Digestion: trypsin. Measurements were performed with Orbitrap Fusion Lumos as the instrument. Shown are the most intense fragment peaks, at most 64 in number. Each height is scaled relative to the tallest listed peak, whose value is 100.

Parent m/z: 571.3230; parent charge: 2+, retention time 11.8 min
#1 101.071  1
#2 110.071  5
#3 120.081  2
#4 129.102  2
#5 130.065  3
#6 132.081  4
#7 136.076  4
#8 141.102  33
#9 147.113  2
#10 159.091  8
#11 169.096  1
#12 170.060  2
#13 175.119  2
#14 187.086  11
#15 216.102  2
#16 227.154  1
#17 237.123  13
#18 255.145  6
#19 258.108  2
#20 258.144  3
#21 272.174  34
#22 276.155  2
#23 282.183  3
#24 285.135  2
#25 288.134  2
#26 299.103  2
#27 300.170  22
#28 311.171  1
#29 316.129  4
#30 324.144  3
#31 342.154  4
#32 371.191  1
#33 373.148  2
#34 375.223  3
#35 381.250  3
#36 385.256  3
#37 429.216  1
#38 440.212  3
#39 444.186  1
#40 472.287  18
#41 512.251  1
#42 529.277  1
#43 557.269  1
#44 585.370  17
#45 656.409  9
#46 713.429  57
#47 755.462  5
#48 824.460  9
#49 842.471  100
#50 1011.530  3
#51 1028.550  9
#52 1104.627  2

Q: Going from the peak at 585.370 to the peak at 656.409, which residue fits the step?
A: The residue mass of alanine (A) is 71.037, which matches the gap of 71.039.

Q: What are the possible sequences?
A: LWEGAISIPR, secure, 99%

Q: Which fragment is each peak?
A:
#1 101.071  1 [?]
#2 110.071  5 [?]
#3 120.081  2 [?]
#4 129.102  2 [?]
#5 130.065  3 [?]
#6 132.081  4 [?]
#7 136.076  4 [?]
#8 141.102  33 [?]
#9 147.113  2 [?]
#10 159.091  8 [imm W]
#11 169.096  1 [?]
#12 170.060  2 [?]
#13 175.119  2 [y1]
#14 187.086  11 [?]
#15 216.102  2 [?]
#16 227.154  1 [?]
#17 237.123  13 [?]
#18 255.145  6 [y2-17]
#19 258.108  2 [int EGA]
#20 258.144  3 [?]
#21 272.174  34 [y2]
#22 276.155  2 [?]
#23 282.183  3 [?]
#24 285.135  2 [?]
#25 288.134  2 [int WE-28]
#26 299.103  2 [?]
#27 300.170  22 [b2]
#28 311.171  1 [?]
#29 316.129  4 [int WE]
#30 324.144  3 [?]
#31 342.154  4 [?]
#32 371.191  1 [int EGAI]
#33 373.148  2 [int WEG]
#34 375.223  3 [?]
#35 381.250  3 [?]
#36 385.256  3 [y3]
#37 429.216  1 [b3]
#38 440.212  3 [?]
#39 444.186  1 [int WEGA]
#40 472.287  18 [y4]
#41 512.251  1 [?]
#42 529.277  1 [a5]
#43 557.269  1 [b5]
#44 585.370  17 [y5]
#45 656.409  9 [y6]
#46 713.429  57 [y7]
#47 755.462  5 [?]
#48 824.460  9 [y8-18]
#49 842.471  100 [y8]
#50 1011.530  3 [y9-17]
#51 1028.550  9 [y9]
#52 1104.627  2 [?]

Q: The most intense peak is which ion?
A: Assignment for m/z 842.471: y8, i.e. the last 8 residues (EGAISIPR), charge 1+.

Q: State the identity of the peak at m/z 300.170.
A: Ion b2 is the peak at m/z 300.170: the first 2 residues (LW), charge 1+.

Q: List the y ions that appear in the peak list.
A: y1, y2, y3, y4, y5, y6, y7, y8 and y9.